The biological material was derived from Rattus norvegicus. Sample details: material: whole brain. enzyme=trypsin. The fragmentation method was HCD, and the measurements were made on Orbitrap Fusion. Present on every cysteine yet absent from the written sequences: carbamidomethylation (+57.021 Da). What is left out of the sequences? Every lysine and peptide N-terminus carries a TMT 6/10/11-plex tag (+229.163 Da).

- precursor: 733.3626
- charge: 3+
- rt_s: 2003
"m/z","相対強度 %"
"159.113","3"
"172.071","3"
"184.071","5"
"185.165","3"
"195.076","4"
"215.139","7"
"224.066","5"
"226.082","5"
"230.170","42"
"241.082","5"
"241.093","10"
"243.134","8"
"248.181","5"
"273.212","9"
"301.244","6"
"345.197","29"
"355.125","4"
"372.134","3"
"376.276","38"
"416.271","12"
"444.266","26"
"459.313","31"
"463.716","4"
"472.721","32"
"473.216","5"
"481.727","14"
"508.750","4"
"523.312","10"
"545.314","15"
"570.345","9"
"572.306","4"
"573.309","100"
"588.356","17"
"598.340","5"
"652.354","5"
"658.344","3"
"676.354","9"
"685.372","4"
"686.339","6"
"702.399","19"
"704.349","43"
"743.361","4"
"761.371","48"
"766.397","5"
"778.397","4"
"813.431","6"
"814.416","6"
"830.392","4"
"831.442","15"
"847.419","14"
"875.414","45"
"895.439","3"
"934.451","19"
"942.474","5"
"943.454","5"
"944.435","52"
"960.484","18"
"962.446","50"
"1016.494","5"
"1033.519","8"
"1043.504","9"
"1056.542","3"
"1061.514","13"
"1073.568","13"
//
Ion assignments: 172.07: GN internal, 215.14: IE-CO internal, 230.17: whole tag, 243.13: IE internal, 345.20: b1, 376.28: y1, 416.27: a2, 444.27: b2, 459.31: y2-CH4SO, 523.31: y2, 545.31: a3, 573.31: b3, 588.36: y3-CH4SO, 652.35: y3, 676.35: a4, 686.34: b4-H2O, 702.40: y4-CH4SO, 704.35: b4, 743.36: b5-H2O, 761.37: b5, 766.40: y4, 831.44: y5-CH4SO, 847.42: a6, 875.41: b6, 895.44: y5, 934.45: a7, 944.44: b7-H2O, 960.48: y6-CH4SO, 962.45: b7, 1033.52: a8, 1043.50: b8-H2O, 1061.51: b8, 1073.57: y7-CH4SO
Call: DVEMGNSVIEENEM[Oxidation]K (0.99)
Theoretical neutral mass: 2197.0648 Da | Precursor mass error: +0.5 ppm | Bonds covered: 13 of 14 | From protein: Excitatory amino acid transporter 1 (Slc1a3, P24942) | Protein positions: 506-520 | Order not shown by the fragments: I9-E10